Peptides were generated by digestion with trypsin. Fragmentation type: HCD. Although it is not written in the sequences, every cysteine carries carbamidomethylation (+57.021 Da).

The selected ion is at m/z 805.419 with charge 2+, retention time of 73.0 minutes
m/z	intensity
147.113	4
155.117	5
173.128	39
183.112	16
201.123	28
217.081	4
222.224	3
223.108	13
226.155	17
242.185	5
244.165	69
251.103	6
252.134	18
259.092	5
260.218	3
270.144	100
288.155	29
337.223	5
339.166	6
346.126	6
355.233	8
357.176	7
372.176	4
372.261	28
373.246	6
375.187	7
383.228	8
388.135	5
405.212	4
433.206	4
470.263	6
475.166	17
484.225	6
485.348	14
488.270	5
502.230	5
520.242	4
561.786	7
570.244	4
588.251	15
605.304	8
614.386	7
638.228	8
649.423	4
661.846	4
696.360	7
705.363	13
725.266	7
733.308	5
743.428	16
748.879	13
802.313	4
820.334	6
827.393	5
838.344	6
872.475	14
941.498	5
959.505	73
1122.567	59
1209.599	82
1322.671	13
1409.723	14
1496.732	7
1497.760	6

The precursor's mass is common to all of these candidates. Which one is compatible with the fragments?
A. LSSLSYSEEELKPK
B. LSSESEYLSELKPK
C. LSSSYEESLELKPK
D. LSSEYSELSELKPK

A - LSSLSYSEEELKPK.

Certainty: 99%
Annotation: 147.113 y1, 173.128 a2, 183.112 b2-H2O, 201.123 b2, 217.081 internal SE, 223.108 internal SY-CO, 226.155 y2-H2O, 242.185 internal LK, 244.165 y2, 251.103 internal SY, 259.092 internal EE, 270.144 b3-H2O, 288.155 b3, 346.126 internal SEE, 355.233 y3-NH3, 372.176 internal EEL, 372.261 y3, 375.187 internal SSLS, 383.228 b4-H2O, 388.135 internal EEE, 470.263 b5-H2O, 475.166 internal SEEE, 485.348 y4, 488.270 b5, 561.786 y9++, 605.304 y10++, 614.386 y5, 661.846 y11++, 696.360 y12-H2O++, 705.363 y12++, 743.428 y6, 748.879 y13++, 872.475 y7, 941.498 y8-H2O, 959.505 y8, 1122.567 y9, 1209.599 y10, 1322.671 y11, 1409.723 y12, 1496.732 y13